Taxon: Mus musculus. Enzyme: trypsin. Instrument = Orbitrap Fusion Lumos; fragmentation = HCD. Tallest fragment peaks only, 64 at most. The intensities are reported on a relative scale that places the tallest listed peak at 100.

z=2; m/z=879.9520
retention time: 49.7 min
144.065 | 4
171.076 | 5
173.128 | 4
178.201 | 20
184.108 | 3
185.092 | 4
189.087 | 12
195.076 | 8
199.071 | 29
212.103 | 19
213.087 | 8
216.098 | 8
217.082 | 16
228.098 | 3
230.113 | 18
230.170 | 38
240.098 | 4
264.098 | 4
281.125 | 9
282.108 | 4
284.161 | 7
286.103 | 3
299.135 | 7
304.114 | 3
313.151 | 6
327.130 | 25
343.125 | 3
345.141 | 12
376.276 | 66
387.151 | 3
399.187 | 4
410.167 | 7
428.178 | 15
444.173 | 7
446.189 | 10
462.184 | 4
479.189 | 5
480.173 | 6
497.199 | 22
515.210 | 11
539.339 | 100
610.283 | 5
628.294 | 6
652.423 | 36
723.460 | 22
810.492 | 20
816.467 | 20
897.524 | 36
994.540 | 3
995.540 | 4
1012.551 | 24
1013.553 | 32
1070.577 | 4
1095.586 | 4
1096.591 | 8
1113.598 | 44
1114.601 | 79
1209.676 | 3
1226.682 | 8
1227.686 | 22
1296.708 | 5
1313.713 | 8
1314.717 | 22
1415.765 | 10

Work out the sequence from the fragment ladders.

With m/z 879.9520 and charge 2+, the precursor has a neutral mass of 1757.889 Da.

y-ion ladder, read starting at the C-terminus, from H2O plus a proton (19.018):
y1 376.276: +357.258 = K(+229.16)
y2 539.339: +163.063 = Y
y3 652.423: +113.084 = L/I
y4 723.460: +71.037 = A
y5 810.492: +87.032 = S
y6 897.524: +87.032 = S
y7 1012.551: +115.027 = D
y8 1113.598: +101.047 = T
y9 1226.682: +113.084 = L/I
y10 1313.713: +87.031 = S
Delta mass, final y ion to intact peptide (MH+): 445.18 = unidentified residues

In the b series, reading runs from the N-terminus and begins at a proton (1.007):
b2 217.082: +216.075 = perhaps D + T, or E + S (order unknown)
b3 345.141: +128.059 = Q
b4 446.189: +101.048 = T

What the steps support is <216.075>QTSLTDSSALYK[TMT6plex]; they leave the rest open. L is written for L/I.

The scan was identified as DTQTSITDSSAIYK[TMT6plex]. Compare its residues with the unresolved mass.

- DT: calculated 216.075, observed 216.075
Peptide mass: 1757.889 Da (calculated).

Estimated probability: 99%
Explained peaks: 189.087 a2+, 199.071 b2-H2O+, 212.103 TQ-H2O internal, 217.082 b2+, 230.113 TQ internal, 230.170 cleaved tag, 286.103 TDS-H2O internal, 304.114 TDS internal, 327.130 b3-H2O+, 345.141 b3+, 376.276 y1+, 428.178 b4-H2O+, 446.189 b4+, 515.210 b5-H2O+, 539.339 y2+, 628.294 b6-H2O+, 652.423 y3+, 723.460 y4+, 810.492 y5+, 897.524 y6+, 994.540 y7-H2O+, 1012.551 y7+, 1095.586 y8-H2O+, 1113.598 y8+, 1226.682 y9+, 1313.713 y10+